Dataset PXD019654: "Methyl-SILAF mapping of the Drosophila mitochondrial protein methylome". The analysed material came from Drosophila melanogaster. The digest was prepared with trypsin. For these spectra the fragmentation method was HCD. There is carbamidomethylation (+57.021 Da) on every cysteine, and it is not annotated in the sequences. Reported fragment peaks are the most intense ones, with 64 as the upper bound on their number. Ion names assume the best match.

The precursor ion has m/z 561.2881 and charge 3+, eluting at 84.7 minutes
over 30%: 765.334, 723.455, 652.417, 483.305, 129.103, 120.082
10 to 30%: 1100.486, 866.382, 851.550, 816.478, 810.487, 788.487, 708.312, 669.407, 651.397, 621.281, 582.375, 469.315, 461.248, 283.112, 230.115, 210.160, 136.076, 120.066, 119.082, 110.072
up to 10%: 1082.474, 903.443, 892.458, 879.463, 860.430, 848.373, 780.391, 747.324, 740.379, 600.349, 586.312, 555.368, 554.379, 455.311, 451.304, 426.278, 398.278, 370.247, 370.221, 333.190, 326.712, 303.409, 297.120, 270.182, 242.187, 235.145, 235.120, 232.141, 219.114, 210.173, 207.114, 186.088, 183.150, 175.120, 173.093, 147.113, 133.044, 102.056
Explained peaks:
120.082	imm(F)
133.044	imm(C(cam))
175.120	y1
232.141	y2
333.190	y3
370.221	b3
455.311	a4
461.248	y4
483.305	b4
554.379	a5
582.375	b5
621.281	y5
651.397	b6-H2O
669.407	b6
708.312	y6
747.324	y7-H2O
765.334	y7
816.478	b7
848.373	y8-H2O
866.382	y8
1082.474	y10-H2O
1100.486	y10
Possible identities: {"RVNLVSFTGSCQTGR": 0.99}
Modifications: only the fixed ones
Mass error: +3.5 ppm
Matched intensity: 38%
Backbone bonds with an ion: 12 of 14
Protein match: aldehyde dehydrogenase (NAD(+)) (Aldh7A1, Q8SXQ1)
Residues whose order the peaks leave open: R1-N3
Probably co-isolated: VGIKAPGIIPR, charge 2, m/z 560.87; its peaks: b3 270.182, b4 398.278, b5 469.315, y5 555.368, y6 652.417, y7 723.455, y8 851.550